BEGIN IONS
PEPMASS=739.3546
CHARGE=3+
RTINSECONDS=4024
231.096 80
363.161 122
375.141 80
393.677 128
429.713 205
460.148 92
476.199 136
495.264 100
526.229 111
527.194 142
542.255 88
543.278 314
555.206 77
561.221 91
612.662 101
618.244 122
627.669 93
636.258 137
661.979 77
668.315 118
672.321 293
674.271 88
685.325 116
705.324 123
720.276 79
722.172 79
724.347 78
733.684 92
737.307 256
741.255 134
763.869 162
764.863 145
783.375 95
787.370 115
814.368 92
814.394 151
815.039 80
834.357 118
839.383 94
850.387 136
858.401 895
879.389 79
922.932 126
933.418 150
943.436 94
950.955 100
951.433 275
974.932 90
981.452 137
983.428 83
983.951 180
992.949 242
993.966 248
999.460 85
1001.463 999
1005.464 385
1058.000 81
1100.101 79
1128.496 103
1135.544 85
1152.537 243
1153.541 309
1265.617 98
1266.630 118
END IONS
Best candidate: TITGSETNFLFFWETHGTK (high)
Modified residues: none | Formula: C103H146N24O31 | Monoisotopic mass: 2215.0586 Da | Precursor error: -7.5 ppm | Explained intensity: 49% | Cleavages seen: 10 of 18 | Order not shown by the fragments: T3-E6, N8-F9, T15-K19
Fragment assignments: y5 at 543.278; y6 at 672.321; y7 at 858.401; y8 at 1005.464; y9 at 1152.537; y10 at 1265.617; y12^2 at 763.869; y13^2 at 814.394; y17^2 at 1001.463; y18^2 at 1058.000; b9 at 951.433; y17-NH3^2 at 992.949; b9-H2O at 933.418; prec-NH3^3 at 733.684; internal ET at 231.096; internal TNF at 363.161; y9 13C at 1153.541; y10 13C at 1266.630

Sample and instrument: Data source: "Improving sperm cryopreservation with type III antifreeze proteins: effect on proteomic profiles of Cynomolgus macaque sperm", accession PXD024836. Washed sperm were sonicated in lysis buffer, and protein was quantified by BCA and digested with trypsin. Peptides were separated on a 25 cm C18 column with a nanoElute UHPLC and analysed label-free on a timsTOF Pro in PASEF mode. Conditions of this sample: organism: Macaca fascicularis; material: sperm. The peptides result from digestion with trypsin. Mass spectrometer: timsTOF Pro.